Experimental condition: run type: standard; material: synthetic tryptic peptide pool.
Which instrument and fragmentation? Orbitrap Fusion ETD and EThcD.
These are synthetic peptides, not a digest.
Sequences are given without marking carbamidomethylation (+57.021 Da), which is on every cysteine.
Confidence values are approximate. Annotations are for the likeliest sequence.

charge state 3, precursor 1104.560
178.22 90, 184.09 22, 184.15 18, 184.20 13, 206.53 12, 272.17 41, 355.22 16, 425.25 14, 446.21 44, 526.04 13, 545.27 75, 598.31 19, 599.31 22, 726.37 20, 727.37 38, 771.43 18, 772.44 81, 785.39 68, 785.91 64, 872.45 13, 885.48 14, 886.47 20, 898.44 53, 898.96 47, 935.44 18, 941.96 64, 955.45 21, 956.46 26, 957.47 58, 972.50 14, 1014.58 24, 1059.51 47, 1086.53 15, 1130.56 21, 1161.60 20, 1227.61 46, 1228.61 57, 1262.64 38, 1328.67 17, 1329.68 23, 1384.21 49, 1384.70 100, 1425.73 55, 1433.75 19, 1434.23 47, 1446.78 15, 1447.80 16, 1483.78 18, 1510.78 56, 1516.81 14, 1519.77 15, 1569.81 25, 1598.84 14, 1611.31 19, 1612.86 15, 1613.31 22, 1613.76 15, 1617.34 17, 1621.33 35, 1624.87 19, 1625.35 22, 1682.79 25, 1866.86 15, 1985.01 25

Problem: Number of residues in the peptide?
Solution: 30 residues.

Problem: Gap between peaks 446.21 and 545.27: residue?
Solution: Spacing 99.06 -> valine (V), residue mass 99.07.

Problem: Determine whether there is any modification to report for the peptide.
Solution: Affirmative: oxidation on M1 and oxidation on M10.

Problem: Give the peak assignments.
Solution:
y2 +PR	272.17
y9	1059.51
y10 +A	1130.56
y14	1569.81
y14++	785.39
y16++ +PE	898.44
y17++ +S	941.96
y25++	1384.21
y26++ +V	1433.75
z3 +VPR	355.22
z5 +NE	598.31
z6 +Q	726.37
z8 +TE	956.46
z11 +LAS	1227.61
z12 +T	1328.67
z15 +EPQ	1682.79
z26++	1425.73
z28++ +AV	1510.78
b4	446.21
b5 +V	545.27
b14	1516.81
c7	772.44
c8 +N	886.47
c9 +K	1014.58
c10 +M(+15.99)	1161.60
c11 +T	1262.64
c13 +AI	1446.78
c18	1985.01
y8-NH3	955.45
z5+H	599.31
z8+H	957.47
b11-NH3	1228.61
c7-H	771.43
y25++ isotope	1384.70

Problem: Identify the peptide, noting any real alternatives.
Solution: M(+15.99)QAVVPLNKM(+15.99)TAISPEPQTLASTEQNEVPR
Est. probability: 99%

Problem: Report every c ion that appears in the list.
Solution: c7, c8, c9, c10, c11, c13 and c18.